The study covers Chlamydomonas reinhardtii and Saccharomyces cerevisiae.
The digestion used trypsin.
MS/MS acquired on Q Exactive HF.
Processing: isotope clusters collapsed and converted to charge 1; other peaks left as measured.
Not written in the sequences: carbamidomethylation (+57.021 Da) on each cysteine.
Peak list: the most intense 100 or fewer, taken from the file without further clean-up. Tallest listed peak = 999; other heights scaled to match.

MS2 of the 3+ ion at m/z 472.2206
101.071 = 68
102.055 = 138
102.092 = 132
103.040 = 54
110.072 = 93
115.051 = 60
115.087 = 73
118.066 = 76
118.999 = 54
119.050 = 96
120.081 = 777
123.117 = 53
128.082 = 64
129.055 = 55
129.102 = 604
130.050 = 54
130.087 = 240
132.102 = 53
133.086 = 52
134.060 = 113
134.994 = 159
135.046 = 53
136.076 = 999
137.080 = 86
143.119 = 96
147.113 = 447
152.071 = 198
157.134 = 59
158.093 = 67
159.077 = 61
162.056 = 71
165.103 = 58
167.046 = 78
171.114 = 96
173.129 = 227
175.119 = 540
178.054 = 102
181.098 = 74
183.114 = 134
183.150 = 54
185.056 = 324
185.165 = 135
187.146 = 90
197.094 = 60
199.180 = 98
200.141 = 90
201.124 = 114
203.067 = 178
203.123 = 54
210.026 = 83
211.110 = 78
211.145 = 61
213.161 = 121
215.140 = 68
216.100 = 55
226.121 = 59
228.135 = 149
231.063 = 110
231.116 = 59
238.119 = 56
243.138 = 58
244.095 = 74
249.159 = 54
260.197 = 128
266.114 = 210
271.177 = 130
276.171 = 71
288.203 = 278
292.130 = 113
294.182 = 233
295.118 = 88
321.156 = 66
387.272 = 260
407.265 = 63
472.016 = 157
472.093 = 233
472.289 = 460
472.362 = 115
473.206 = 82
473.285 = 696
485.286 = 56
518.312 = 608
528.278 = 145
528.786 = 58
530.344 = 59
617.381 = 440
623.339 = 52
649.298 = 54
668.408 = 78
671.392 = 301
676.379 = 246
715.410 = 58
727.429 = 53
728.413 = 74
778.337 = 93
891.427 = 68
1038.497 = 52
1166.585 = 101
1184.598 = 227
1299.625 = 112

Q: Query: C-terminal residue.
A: Lysine, written K.

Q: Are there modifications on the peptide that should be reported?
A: No reportable modification.

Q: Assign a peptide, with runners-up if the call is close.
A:
* DDEERFSELFK (99%)

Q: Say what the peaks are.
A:
102.055: E immonium
120.081: F immonium
129.102: y1-H2O+
130.087: y1-NH3+
147.113: y1+
203.067: a2+
231.063: b2+
276.171: y2-H2O+
294.182: y2+
407.265: y3+
528.278: y8++
623.339: y5+
1166.585: y9-H2O+
1184.598: y9+
1299.625: y10+

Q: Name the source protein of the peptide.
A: Large ribosomal subunit protein uL18 (RPL5, P26321, Saccharomyces cerevisiae), residues 214 to 224.

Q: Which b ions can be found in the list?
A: b2.